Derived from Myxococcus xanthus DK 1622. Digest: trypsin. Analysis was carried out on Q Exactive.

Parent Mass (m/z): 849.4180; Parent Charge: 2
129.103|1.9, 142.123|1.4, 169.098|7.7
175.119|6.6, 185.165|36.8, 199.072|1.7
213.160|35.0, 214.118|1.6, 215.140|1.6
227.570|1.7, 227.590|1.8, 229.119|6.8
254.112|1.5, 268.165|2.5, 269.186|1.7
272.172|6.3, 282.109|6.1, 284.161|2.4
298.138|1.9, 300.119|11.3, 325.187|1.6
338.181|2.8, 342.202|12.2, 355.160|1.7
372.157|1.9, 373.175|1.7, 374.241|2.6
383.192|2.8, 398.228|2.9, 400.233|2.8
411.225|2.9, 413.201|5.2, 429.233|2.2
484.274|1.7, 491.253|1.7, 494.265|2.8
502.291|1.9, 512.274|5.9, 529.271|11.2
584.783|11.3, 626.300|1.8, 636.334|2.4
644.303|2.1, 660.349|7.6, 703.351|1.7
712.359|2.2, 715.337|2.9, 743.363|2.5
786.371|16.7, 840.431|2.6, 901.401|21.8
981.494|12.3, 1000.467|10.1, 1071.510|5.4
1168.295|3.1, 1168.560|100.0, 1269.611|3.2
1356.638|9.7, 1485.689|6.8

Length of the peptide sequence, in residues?
16 residues.

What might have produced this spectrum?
{"LVESTPAVDAADEQPR": "99%"}

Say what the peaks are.
169.10 = internal-PA | 175.12 = y1 | 185.17 = a2 | 213.16 = b2 | 229.12 = internal-VE | 268.17 = internal-PAV | 272.17 = y2 | 342.20 = b3 | 355.16 = internal-EQP | 383.19 = internal-PAVD | 400.23 = y3 | 411.23 = b4-H2O | 429.23 = b4 | 512.27 = b5-H2O | 529.27 = y4 | 584.78 = y11²⁺ | 626.30 = y5-H2O | 644.30 = y5 | 715.34 = y6 | 786.37 = y7 | 901.40 = y8 | 1000.47 = y9 | 1071.51 = y10 | 1168.56 = y11 | 1269.61 = y12 | 1356.64 = y13 | 1485.69 = y14

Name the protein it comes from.
Glycosyl transferase, group 2 (MXAN_5740, Q1D0E6), residues 489 to 504.

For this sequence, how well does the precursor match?
The calculated m/z comes out at 849.4207, for an error of -3.1 ppm.

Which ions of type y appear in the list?
y1, y2, y3, y4, y5, y6, y7, y8, y9, y10, y11, y12, y13 and y14.

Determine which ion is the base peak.
m/z 1168.560 represents y11, namely the last 11 residues (PAVDAADEQPR), charge 1+.